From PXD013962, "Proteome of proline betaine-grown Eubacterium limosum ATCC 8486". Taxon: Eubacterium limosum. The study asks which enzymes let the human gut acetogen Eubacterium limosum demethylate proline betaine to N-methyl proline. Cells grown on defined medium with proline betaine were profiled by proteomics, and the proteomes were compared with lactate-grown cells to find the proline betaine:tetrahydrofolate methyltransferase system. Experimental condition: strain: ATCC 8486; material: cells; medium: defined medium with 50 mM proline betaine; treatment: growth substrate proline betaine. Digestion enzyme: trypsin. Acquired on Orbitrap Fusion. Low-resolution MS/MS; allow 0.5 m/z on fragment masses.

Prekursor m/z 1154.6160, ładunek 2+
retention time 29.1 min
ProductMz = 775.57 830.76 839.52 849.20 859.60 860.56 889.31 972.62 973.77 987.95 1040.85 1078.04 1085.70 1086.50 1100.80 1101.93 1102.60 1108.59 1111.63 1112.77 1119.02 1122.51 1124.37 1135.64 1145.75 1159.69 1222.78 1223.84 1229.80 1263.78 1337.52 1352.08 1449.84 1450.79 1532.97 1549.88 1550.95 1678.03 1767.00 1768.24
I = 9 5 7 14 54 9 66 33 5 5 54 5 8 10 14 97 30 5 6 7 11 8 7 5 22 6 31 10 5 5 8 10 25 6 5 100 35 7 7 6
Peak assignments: 859.60 = y7, 972.62 = y8 +L, 1085.70 = y9 +I, 1222.78 = y10 +H, 1549.88 = y13 +PTE, 775.57 = y13++, 1678.03 = y14 +K, 889.31 = y15++ +V, 1040.85 = y18++ +TSD, 1086.50 = b10, 1449.84 = b13 +HIL, 1532.97 = y13-NH3, 839.52 = b8-NH3, 1145.75 = p-H2O++, 860.56 = y7 iso1, 973.77 = y8 iso1, 1223.84 = y10 iso1, 1450.79 = b13 iso1, 1550.95 = y13 iso1
ID: LDTSDVKPTEHILPVQNVFR (prob. 90%)
Precursor mass error: -2.1 ppm
Explained intensity: 65%
Taxon: Eubacterium limosum
Measured neutral mass: 2307.217 Da